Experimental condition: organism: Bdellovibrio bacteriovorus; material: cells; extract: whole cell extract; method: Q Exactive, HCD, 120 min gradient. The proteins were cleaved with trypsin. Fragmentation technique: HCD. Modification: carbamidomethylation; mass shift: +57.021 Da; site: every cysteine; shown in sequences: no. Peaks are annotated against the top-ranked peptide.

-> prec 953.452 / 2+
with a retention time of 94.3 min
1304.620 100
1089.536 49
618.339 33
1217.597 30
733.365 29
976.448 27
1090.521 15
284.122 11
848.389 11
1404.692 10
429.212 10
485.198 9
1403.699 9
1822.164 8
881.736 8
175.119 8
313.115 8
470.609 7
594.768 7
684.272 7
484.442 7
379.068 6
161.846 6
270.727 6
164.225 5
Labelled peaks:
* 175.119 = y(1)
* 284.122 = b(3)-H2O
* 485.198 = b(5)-H2O
* 618.339 = y(5)
* 733.365 = y(6)
* 848.389 = y(7)
* 976.448 = y(8)
* 1089.536 = y(9)
* 1217.597 = y(10)
* 1304.620 = y(11)
* 1403.699 = y(12)
* 1404.692 = y(12) M+1
Call: ATENSVSQLQDDGTWVR (prob. 99%)
PTMs: none | Molecular formula: C79H124N24O31 | Calculated monoisotopic mass: 1904.8864 Da | Intensity explained: 77% | Bond coverage: 9 of 16 | Organism: Bdellovibrio bacteriovorus